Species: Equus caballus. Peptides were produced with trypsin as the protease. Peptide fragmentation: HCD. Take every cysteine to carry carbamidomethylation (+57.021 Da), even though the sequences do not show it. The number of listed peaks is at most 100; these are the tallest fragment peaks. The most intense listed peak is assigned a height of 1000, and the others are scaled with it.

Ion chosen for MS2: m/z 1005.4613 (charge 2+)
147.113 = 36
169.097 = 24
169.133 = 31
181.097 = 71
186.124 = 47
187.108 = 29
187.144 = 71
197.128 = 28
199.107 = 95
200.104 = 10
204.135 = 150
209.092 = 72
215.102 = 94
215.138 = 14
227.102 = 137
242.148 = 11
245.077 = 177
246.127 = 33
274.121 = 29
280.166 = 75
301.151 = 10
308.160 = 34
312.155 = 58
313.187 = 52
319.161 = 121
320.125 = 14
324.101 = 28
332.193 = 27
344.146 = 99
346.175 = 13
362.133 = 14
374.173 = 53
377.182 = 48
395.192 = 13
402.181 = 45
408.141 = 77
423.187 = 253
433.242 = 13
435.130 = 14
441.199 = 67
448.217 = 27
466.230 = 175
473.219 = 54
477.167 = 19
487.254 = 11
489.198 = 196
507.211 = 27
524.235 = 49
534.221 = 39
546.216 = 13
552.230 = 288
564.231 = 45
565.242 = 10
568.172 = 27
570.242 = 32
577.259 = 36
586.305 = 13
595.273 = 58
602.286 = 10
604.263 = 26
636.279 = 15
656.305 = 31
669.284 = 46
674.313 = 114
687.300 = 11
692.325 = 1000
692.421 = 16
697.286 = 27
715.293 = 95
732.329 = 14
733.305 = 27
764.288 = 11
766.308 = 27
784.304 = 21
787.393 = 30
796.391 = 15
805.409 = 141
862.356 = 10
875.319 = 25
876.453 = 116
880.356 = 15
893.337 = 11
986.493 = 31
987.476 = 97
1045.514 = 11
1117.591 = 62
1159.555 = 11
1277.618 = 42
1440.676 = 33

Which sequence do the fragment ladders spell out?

Given a precursor m/z of 1005.4613 and a charge of 2+, the neutral mass equals 2008.908 Da.

y fragments, read from the C-terminus, starting with one water and one proton (19.018):
y1 147.113: +128.095 = K
y2 204.135: +57.022 = G
y3 319.161: +115.026 = D
y4 466.230: +147.069 = F
y5 595.273: +129.043 = E
y6 692.325: +97.052 = P
y7 805.409: +113.084 = L/I
y8 876.453: +71.044 = A
y10 1117.591: +241.138 = tentatively L/I + Q, order unknown
y11 1277.618: +160.027 = C(+57.02)
y12 1440.676: +163.058 = Y
Last y ion to whole peptide (MH+): 569.24 = an unread stretch

b ions in order from the N-terminus, measured from a proton (1.007):
b2 227.102: +226.095 = tentatively E + P, order unknown
b4 441.199: +214.097 = tentatively D + V, order unknown
b5 570.242: +129.043 = E
b6 733.305: +163.063 = Y
b7 893.337: +160.032 = C(+57.02)

Reading, N- to C-terminus: {226.095}{214.097}EYC{241.138}ALPEFDGK (unresolved stretches are given as masses). L = Leu or Ile.

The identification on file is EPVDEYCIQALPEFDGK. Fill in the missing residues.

- EP: calculated 226.095, observed 226.095
- VD: calculated 214.095, observed 214.097
- IQ: calculated 241.143, observed 241.138
The whole peptide comes to 2008.909 Da, against 2008.908 measured.

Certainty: 99%
Peak labels: 692.325: y6+; 552.230: b5-H2O+; 423.187: b4-H2O+; 489.198: internal PEFD; 245.077: internal DE; 466.230: y4+; 204.135: y2+; 805.409: y7+; 227.102: b2+; 319.161: y3+; 876.453: y8+; 674.313: y6-H2O+; 344.146: internal VDE; 987.476: y9-NH3+; 715.293: b6-H2O+; 199.107: a2+; 215.102: internal VD; 408.141: internal DEY; 209.092: b2-H2O+; 441.199: b4+; 1117.591: y10+; 312.155: internal PVD; 595.273: y5+; 473.219: internal CIQA; 374.173: internal PEF; 313.187: internal IQA; 186.124: y2-H2O+; 402.181: internal CIQ; 1277.618: y11+; 147.113: y1+; 577.259: y5-H2O+; 308.160: b3-H2O+; 1440.676: y12+; 246.127: internal CI-CO; 570.242: b5+; 169.133: internal PV-CO; 986.493: y9-H2O+; 787.393: y7-H2O+; 187.108: y2-NH3+; 274.121: internal CI; 197.128: internal PV; 324.101: internal YC; 448.217: y4-H2O+; 507.211: internal VDEY; 733.305: b6+; 568.172: internal DEYC; 604.263: internal PVDEY; 875.319: b7-H2O+; 320.125: internal FDG; 546.216: internal PEFDG; 242.148: internal IQ; 487.254: internal LPEF; 764.288: internal PVDEYC; 893.337: b7+; 565.242: internal YCIQ; 200.104: internal QA; 301.151: y3-H2O+